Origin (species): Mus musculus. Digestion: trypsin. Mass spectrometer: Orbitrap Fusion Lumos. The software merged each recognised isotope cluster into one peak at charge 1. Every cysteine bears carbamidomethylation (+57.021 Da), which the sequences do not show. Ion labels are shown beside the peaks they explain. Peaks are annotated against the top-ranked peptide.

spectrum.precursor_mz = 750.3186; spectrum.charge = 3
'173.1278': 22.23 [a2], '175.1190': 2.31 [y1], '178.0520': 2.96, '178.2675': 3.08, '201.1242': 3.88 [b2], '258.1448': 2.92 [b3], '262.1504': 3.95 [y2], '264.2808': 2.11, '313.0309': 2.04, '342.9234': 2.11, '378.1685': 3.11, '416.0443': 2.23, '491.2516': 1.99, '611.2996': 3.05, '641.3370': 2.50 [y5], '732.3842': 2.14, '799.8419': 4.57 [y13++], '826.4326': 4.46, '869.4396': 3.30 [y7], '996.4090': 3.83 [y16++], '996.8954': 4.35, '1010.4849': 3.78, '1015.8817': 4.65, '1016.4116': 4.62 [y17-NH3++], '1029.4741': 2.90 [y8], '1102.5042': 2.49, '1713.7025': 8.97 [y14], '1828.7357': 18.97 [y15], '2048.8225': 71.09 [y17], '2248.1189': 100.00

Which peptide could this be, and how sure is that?
SIGYDDTDESHCVEHIESR (99%)

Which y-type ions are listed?
y1, y2, y5, y7, y8, y13, y14, y15, y16 and y17.

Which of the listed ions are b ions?
b2 and b3.